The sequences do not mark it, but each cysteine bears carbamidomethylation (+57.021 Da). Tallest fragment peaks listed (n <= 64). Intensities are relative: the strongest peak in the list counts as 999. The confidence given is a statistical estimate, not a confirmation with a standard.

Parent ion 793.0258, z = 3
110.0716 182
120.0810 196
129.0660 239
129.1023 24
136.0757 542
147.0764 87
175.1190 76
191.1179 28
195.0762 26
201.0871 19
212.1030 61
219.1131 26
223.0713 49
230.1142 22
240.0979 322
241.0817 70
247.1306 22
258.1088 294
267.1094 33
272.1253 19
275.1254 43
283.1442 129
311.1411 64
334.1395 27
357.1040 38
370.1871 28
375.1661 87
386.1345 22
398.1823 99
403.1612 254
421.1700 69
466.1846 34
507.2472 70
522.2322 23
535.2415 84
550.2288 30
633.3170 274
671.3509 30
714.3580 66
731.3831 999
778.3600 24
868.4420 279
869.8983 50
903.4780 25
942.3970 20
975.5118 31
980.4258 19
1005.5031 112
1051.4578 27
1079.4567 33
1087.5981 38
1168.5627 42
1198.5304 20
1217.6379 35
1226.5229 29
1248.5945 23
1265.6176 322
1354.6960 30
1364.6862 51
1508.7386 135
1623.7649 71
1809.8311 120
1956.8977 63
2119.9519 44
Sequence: EQYFADDGSVPYHHPPNFTR - confident, 99%
Modified residues: none
Mass error: -0.2 ppm
Explained intensity: 82%
Backbone bonds with an ion: 14 of 19
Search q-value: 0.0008
Marked peaks:
175.1190 → y1
731.3831 → y6
868.4420 → y7
1005.5031 → y8
1168.5627 → y9
1265.6176 → y10
633.3170 → y10++
1364.6862 → y11
1508.7386 → y13
1623.7649 → y14
869.8983 → y15++
1809.8311 → y16
1956.8977 → y17
2119.9519 → y18
258.1088 → b2
421.1700 → b3
1051.4578 → b18++
714.3580 → y6-NH3
1248.5945 → y10-NH3
240.0979 → b2-H2O
241.0817 → b2-NH3
403.1612 → b3-H2O
550.2288 → b4-H2O
230.1142 → a2
191.1179 → int(FA-CO)
212.1030 → int(PN)
219.1131 → int(FA)
247.1306 → int(HH-CO)
275.1254 → int(HH)
283.1442 → int(YF-CO)
311.1411 → int(YF)
334.1395 → int(FAD)
398.1823 → int(PYH)
535.2415 → int(PYHH)
110.0716 → immonium H
120.0810 → immonium F
136.0757 → immonium Y

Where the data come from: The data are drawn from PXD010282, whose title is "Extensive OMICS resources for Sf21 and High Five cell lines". Species listed for the study: Spodoptera frugiperda and Trichoplusia ni. The sample: strain: Sf21; material: cells; extract: tryptic peptides, high pH reversed-phase prefractionated; method: MaxQuant Andromeda peak list, HCD FTMS. Enzymatic digestion was performed using trypsin. Where isotope peaks gave a fragment's charge, it was converted to its singly charged m/z.